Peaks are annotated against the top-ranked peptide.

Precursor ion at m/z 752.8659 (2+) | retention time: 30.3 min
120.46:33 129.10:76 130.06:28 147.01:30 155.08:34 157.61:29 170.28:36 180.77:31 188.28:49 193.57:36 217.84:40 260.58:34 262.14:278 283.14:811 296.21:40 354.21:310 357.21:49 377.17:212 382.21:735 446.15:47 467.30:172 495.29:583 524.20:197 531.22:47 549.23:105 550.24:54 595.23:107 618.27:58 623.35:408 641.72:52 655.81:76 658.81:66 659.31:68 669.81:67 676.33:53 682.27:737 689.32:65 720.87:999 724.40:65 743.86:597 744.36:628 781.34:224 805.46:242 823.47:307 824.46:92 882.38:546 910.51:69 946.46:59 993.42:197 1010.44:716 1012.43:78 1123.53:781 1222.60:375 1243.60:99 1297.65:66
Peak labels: 262.14: y2, 377.17: y3, 524.20: y4, 595.23: y5, 682.27: y6, 781.34: y7, 882.38: y8, 1010.44: y9, 1123.53: y10, 1222.60: y11, 155.08: b2, 283.14: b3, 382.21: b4, 495.29: b5, 623.35: b6, 724.40: b7, 823.47: b8, 910.51: b9, 1243.60: b12, 618.27: y6-CH4SO, 993.42: y9-NH3, 805.46: b8-H2O, 354.21: a4, 467.30: a5, 720.87: precursor-CH4SO^2, 743.86: precursor-H2O^2, 744.36: precursor-NH3^2
Match: PGQVIQTVSAM(+15.99)DKD
Reliability: confident
Modifications: oxidation on M11
Monoisotopic mass: 1503.7239 Da
Precursor error: -4.4 ppm
Bond coverage: 11 of 13
Source protein: Cadherin-8 (CDH8, P55286)
Residues: 510-523
Taxon: Homo sapiens
Order taken from the database: P1-G2, K13-D14

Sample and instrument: In terms of species, the sample is from Homo sapiens. Peptide fragmentation: HCD.